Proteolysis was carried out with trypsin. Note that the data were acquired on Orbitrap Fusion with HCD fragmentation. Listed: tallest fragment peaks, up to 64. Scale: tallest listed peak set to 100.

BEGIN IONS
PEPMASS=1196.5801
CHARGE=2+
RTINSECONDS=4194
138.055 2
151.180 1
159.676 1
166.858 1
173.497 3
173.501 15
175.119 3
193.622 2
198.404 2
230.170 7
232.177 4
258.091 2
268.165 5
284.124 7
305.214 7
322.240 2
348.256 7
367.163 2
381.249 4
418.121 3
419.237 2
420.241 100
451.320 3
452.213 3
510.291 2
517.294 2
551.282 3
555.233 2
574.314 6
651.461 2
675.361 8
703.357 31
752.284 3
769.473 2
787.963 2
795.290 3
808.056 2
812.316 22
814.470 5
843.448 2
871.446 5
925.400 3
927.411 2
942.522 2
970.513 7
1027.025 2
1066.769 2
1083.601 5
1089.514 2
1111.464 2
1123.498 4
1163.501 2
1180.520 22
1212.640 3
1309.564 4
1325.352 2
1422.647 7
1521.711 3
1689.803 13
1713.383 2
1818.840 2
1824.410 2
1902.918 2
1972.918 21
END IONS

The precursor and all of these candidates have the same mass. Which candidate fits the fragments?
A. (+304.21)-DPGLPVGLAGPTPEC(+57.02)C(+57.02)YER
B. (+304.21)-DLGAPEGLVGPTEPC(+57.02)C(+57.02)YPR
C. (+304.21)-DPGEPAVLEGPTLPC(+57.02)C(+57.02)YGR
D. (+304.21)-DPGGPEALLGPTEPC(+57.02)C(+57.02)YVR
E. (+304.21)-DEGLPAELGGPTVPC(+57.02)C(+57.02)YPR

C
b and y ion matches: 6 for A, 3 for B, 20 for C, 6 for D and 3 for E.

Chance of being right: 99%
Peak annotations:
y1	175.119
y4	555.233
y6	812.316
y7	925.400
y9	1123.498
y10	1180.520
y11	1309.564
y12	1422.647
y13	1521.711
y15	1689.803
y16	1818.840
y18	1972.918
b1	420.241
b2	517.294
b3	574.314
b4	703.357
b6	871.446
b7	970.513
b8	1083.601
b9	1212.640
y6-17	795.290
y10-17	1163.501
a4	675.361
a6	843.448
a7	942.522
internal-PC(+57.02)	258.091
internal-PAV	268.165
internal-PGE	284.124
internal-PAVL	381.249
internal-PC(+57.02)C(+57.02)	418.121
internal-PGEPA	452.213
internal-PAVLE	510.291
internal-PGEPAV	551.282
tag ion	305.214